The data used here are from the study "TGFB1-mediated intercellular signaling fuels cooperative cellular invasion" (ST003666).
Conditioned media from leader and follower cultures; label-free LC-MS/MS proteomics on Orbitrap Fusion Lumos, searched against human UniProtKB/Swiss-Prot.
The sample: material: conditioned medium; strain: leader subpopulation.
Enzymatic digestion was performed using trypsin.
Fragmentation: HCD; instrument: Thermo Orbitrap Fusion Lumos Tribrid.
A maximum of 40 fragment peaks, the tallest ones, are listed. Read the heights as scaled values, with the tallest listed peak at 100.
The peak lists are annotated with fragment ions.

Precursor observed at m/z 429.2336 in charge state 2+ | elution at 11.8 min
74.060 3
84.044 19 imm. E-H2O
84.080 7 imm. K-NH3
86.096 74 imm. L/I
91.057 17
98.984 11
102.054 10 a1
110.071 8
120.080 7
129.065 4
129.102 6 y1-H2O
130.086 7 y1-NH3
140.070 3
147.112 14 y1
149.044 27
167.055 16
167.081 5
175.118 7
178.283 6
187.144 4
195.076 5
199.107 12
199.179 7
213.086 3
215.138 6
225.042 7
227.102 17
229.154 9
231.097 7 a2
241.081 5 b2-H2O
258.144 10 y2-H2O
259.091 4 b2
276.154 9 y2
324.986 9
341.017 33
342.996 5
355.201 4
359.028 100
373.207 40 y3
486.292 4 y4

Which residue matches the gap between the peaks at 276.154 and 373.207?
Taking the difference yields 97.053, in agreement with proline (P), residue mass 97.053.

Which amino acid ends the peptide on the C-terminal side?
That is lysine (K).

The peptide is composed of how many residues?
7 residues in total.

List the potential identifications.
EELIPEK
Probability: 0.95